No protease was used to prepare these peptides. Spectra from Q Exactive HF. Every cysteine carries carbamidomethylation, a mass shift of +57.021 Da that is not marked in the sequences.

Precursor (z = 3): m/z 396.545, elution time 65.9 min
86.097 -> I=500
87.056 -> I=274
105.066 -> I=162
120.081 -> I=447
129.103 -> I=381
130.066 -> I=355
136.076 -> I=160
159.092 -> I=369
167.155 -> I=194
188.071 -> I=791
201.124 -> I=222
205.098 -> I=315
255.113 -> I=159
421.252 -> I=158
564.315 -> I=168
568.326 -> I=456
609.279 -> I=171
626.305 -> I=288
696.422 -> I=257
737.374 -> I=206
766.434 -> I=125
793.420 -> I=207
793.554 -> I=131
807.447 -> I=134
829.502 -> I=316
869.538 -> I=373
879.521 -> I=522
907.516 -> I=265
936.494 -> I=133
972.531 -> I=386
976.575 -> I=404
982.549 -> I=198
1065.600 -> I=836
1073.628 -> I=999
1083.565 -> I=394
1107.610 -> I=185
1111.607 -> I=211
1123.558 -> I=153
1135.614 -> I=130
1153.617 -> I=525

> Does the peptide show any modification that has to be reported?
None.

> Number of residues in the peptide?
9 residues long.

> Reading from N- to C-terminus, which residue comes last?
F (phenylalanine).

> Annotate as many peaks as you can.
421.252 [y3 +VRF], 568.326 [y4 +F], 696.422 [y5 +K], 972.531 [y7 +FE], 807.447 [y6-H2O], 1083.565 [y8-NH3], 120.081 [imm(F)]

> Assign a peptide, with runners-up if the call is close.
SQFEKFVRF (prob. 0.99)